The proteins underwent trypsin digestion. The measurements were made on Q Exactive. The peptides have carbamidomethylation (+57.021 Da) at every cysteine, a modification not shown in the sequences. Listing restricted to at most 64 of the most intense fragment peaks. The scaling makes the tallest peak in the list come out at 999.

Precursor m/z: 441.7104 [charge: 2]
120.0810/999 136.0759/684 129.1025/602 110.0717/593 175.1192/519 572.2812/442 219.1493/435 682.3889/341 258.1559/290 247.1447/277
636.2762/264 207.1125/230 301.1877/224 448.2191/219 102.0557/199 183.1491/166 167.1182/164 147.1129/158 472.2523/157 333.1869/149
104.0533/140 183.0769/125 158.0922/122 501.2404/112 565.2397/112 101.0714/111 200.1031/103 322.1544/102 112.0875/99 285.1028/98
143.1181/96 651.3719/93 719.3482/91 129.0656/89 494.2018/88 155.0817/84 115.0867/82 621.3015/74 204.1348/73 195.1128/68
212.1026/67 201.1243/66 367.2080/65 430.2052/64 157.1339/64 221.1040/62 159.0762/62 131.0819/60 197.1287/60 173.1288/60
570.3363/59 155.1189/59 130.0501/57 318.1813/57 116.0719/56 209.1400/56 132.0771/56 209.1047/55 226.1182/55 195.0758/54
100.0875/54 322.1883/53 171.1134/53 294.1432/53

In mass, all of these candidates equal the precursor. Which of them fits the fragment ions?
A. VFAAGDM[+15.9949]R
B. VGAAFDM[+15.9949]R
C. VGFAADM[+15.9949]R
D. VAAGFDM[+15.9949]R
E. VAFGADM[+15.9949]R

A, which is VFAAGDM[+15.9949]R.

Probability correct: 99%
Assigned peaks: immonium F at 120.0810, y(1) at 175.1192, y(6)-CH4SO at 572.2812, a(2) at 219.1493, y(2)-CH4SO at 258.1559, b(2) at 247.1447, y(6) at 636.2762, immonium M at 104.0533, y(1)-NH3 at 158.0922, y(5)-CH4SO at 501.2404, y(5) at 565.2397, internal AAG at 200.1031, y(2) at 322.1544, immonium R-NH3 at 112.0875, y(7)-CH4SO at 719.3482, y(4) at 494.2018, y(4)-CH4SO at 430.2052, b(3) at 318.1813